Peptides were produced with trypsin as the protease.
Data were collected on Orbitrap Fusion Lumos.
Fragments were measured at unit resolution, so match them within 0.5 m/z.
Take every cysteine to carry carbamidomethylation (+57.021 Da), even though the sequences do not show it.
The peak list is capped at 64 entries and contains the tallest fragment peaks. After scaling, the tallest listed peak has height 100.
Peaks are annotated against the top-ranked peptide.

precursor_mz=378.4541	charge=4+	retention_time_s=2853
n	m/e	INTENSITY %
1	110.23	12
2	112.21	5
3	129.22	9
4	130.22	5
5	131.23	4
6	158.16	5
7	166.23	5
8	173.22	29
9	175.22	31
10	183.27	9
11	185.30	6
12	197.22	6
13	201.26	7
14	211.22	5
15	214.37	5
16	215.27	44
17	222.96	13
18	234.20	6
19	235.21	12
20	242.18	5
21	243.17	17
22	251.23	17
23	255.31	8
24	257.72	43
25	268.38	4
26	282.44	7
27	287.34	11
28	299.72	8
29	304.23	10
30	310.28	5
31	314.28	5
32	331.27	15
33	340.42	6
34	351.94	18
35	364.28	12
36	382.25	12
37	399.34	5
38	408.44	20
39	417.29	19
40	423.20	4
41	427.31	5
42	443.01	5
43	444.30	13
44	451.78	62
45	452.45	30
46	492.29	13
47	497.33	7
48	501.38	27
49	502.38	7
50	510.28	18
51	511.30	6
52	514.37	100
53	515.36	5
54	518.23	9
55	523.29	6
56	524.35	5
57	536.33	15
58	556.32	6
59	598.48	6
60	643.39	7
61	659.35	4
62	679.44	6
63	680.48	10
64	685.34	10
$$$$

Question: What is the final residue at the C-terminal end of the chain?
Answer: R = arginine.

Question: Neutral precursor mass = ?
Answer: 1509.787 Da, which is the difference m/z − 1.00728 multiplied by 4.

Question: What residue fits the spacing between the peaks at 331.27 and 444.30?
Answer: The gap comes to 113.03. The residue that fits is leucine or isoleucine (L/I), residue mass 113.08.

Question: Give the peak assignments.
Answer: y1 at 175.22; y2 at 331.27; y3 at 444.30; y4(2+) at 287.34; y5(2+) at 351.94; y6(2+) at 408.44; y7(2+) at 451.78; y8(2+) at 501.38; b2 at 251.23; b4 at 423.20; b5 at 510.28; y1-NH3 at 158.16; y2-NH3 at 314.28; y3-NH3 at 427.31; y4-NH3 at 556.32; b5-H2O or y8-H2O(2+) at 492.29; imm(H) at 110.23; b5 isotope at 511.30

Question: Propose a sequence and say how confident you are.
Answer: LHGDSVSLEELRR, 0.99

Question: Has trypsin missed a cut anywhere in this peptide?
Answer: 1 missed: after R12.

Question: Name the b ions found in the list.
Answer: b2, b4 and b5.